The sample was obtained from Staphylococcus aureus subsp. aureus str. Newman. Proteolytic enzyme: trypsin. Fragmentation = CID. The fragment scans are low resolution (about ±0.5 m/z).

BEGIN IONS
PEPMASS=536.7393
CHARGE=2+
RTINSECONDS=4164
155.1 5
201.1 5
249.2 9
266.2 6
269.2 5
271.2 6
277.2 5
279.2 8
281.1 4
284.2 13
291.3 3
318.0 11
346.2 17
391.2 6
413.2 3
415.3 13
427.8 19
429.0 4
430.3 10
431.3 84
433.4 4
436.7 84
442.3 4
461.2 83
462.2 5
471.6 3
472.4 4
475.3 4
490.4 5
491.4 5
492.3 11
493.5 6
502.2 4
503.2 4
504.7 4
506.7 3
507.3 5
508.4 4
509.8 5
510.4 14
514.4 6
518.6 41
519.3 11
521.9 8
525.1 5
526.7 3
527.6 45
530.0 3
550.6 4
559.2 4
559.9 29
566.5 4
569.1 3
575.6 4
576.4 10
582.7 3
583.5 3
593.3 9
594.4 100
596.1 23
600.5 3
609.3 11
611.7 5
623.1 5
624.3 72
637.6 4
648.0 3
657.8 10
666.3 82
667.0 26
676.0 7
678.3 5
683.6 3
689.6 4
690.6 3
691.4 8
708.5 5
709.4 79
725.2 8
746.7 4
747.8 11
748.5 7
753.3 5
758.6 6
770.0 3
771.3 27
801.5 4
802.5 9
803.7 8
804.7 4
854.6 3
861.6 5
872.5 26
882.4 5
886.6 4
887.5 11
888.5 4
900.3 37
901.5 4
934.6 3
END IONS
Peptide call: EAYDYFEK[+8.0142], firm, 99%
Modifications: a heavy SILAC label on K8
Molecular formula: C44[13C]6H65N7[15N]2O17
Theoretical neutral mass: 1071.4640 Da
Precursor error: +0.0 ppm
Explained intensity: 52%
Observed mass: 1071.464 Da
Residues whose order the peaks leave open: E1-A2, E7-K8
Matched peaks: [(201.1, "b2+"), (266.2, "y2-H2O+"), (284.2, "y2+"), (346.2, "b3-H2O+"), (431.3, "y3+"), (436.7, "y6++"), (461.2, "b4-H2O+"), (462.2, "b4-H2O+ M+1"), (527.6, "prec-H2O++"), (576.4, "y4-H2O+"), (594.4, "y4+"), (624.3, "b5-H2O+"), (691.4, "y5-H2O+"), (709.4, "y5+"), (771.3, "b6-H2O+"), (872.5, "y6+"), (900.3, "b7-H2O+"), (901.5, "b7-H2O+ M+1")]